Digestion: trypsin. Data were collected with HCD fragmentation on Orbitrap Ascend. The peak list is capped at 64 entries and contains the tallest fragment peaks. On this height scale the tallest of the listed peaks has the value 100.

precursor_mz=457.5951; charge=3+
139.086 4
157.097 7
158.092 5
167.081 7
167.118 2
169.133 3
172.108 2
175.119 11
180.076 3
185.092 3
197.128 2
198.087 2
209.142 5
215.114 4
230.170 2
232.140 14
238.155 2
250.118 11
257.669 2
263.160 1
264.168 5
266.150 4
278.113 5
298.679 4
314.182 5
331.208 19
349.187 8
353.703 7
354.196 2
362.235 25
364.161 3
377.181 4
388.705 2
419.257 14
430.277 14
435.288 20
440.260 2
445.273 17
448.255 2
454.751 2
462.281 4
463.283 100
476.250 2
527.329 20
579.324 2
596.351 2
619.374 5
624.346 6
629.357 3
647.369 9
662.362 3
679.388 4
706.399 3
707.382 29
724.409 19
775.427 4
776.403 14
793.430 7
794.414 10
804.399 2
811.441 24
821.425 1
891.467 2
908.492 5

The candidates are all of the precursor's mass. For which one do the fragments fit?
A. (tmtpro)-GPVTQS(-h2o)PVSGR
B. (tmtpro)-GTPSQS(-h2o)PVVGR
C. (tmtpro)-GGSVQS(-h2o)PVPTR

It's B: (tmtpro)-GTPSQS(-h2o)PVVGR. Matched b and y ions by option: 3 for A, 16 for B and 3 for C.

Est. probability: 90%
Peak labels: 463.283 b2; 707.382 y7-NH3; 362.235 b1; 811.441 y8; 527.329 y5; 435.288 a2; 724.409 y7; 331.208 y3; 445.273 b2-H2O; 430.277 y4; 232.140 y2; 175.119 y1; 794.414 y8-NH3; 647.369 b4; 353.703 y7-H2O(2+); 167.081 S(-h2o)P internal; 157.097 VG internal; 793.430 y8-H2O; 908.492 y9; 158.092 y1-NH3; 619.374 a4; 264.168 y5(2+); 314.182 y3-NH3; 298.679 y6(2+); 215.114 y2-NH3; 266.150 S(-h2o)PV internal; 775.427 b5; 139.086 S(-h2o)P-CO internal; 706.399 y7-H2O; 185.092 PS internal; 169.133 PV-CO internal; 629.357 b4-H2O; 180.076 QS(-h2o)-H2O internal; 596.351 y6; 197.128 PV internal; 891.467 y9-NH3; 579.324 y6-NH3; 454.751 y9(2+); 354.196 y7-NH3(2+); 198.087 QS(-h2o) internal